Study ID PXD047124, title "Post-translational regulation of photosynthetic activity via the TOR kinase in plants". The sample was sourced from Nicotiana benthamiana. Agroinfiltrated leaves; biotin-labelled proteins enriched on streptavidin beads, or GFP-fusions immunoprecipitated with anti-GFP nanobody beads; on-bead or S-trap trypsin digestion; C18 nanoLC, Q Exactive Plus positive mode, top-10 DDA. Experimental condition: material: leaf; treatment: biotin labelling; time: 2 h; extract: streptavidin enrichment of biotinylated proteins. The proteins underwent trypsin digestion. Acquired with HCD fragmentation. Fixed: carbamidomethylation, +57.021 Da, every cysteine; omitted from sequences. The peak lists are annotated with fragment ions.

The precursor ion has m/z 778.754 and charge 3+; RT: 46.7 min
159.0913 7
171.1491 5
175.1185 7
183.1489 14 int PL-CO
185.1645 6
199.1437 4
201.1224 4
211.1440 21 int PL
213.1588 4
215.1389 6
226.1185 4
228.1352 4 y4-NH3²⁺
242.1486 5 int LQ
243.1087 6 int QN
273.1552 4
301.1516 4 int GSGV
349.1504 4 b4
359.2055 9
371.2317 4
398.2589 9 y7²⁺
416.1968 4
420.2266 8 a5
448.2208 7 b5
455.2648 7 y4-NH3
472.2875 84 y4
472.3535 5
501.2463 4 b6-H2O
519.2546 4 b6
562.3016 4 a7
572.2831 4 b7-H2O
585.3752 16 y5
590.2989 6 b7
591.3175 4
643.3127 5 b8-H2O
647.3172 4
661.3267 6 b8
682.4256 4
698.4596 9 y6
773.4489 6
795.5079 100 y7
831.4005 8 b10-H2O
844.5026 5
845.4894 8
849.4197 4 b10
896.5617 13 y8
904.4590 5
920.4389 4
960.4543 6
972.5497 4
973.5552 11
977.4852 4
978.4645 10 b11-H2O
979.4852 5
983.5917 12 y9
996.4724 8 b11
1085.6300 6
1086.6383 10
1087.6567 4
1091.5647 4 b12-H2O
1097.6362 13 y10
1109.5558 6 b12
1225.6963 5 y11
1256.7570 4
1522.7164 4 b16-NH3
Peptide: FGSGVAAASTFLQNSTPLIPSRI, probability 99%
PTMs: none; Formula: C105H168N28O32; Calculated mass: 2333.2379 Da; Share of listed intensity explained: 72%; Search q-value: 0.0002; Stretches of unproven order: F1-G4, S9-T10, P20-I23